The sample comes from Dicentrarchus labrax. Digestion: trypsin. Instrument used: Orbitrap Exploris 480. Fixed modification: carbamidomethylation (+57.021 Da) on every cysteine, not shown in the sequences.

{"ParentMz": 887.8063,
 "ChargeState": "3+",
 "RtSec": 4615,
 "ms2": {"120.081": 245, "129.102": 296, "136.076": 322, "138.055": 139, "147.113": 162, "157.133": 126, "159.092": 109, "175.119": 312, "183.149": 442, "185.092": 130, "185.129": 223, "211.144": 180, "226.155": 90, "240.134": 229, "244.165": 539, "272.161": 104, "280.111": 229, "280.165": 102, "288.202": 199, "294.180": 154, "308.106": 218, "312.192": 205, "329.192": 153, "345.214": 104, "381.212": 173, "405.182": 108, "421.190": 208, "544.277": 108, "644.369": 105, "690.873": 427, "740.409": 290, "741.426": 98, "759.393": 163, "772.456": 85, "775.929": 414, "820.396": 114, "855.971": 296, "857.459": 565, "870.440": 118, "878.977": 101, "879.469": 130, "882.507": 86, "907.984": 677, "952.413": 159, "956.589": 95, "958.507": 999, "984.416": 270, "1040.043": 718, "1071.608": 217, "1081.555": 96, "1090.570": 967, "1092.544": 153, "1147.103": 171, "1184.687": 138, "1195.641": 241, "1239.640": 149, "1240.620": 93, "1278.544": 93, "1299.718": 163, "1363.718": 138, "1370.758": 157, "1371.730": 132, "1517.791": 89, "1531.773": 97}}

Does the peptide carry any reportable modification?
No modification to report.

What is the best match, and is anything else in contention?
LASPITYTTYAVPACLPTRPLAER
Confidence: confident, 99%
Not ruled out: none close

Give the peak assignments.
175.119 y1
690.873 y12++
740.409 y13++
775.929 y14++
857.459 y15++
907.984 y16++
958.507 y17++
1040.043 y18++
1090.570 y19++
1147.103 y20++
1195.641 y21++
185.129 b2
272.161 b3
1363.718 y12-NH3
1081.555 y19-H2O++
157.133 a2
244.165 a3
183.149 internal-PI-CO
185.092 internal-SP
211.144 internal-PI
294.180 internal-PIT-H2O
312.192 internal-PIT
136.076 imm(Y)
Probable co-eluting peptide: ASVM[Oxidation]ADIDALKADITPK, charge 2, m/z 887.97; its peaks: y1 147.113, y3 345.214, b4 405.182, y7 772.456, y10 1071.608, y11 1184.687, y12 1299.718, y13 1370.758, y14 1517.791, b15 1531.773